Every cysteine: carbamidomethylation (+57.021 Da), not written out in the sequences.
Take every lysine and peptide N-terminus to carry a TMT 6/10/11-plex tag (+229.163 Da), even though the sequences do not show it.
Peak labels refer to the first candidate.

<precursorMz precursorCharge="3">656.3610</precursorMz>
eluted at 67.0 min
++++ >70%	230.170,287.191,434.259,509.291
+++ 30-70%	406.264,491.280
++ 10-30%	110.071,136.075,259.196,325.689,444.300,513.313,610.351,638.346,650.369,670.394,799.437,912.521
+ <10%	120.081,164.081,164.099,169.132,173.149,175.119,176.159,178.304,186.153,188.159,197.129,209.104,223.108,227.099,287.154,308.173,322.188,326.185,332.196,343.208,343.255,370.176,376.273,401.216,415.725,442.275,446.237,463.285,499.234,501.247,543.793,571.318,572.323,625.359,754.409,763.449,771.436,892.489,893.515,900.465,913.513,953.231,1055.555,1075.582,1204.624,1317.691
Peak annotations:
m/z 175.119: y1 +R
m/z 343.208: y3 +PA
m/z 442.275: y4 +V
m/z 513.313: y5 +A
m/z 650.369: y6 +H
m/z 325.689: y6++
m/z 763.449: y7 +L
m/z 892.489: y8 +E
m/z 1055.555: y9 +Y
m/z 343.255: b1 +L
m/z 444.300: b2 +T
m/z 670.394: b4 +PE
m/z 799.437: b5 +E
m/z 912.521: b6 +I
m/z 1075.582: b7 +Y
m/z 1204.624: b8 +E
m/z 326.185: y3-NH3
m/z 754.409: b11-H2O++
m/z 308.173: int HAV
m/z 322.188: int LHA
m/z 110.071: imm. H
m/z 136.075: imm. Y
m/z 230.170: whole tag
What it could be: {"LTPEEIYELHAVPAR": "90%"}
Modifications: only the fixed ones | Calculated mass: 1966.0727 Da | Matched intensity: 36% | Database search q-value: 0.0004 | From protein: Adhesion G-protein coupled receptor V1 (Adgrv1, Q8VHN7) | Species: Mus musculus | Neutral mass: 1966.061 Da

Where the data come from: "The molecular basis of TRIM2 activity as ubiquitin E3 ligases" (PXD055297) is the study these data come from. The study's record names Homo sapiens and Mus musculus. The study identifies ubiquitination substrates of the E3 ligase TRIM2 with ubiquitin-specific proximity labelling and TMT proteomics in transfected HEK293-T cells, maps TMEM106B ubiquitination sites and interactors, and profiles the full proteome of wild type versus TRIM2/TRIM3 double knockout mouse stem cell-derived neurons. Experimental condition: method: TMT isobaric labelling, high pH reversed-phase fractionation, nanoLC-MS/MS DDA; fraction: fraction 11. The digestion used trypsin. Precursor fragmentation: HCD.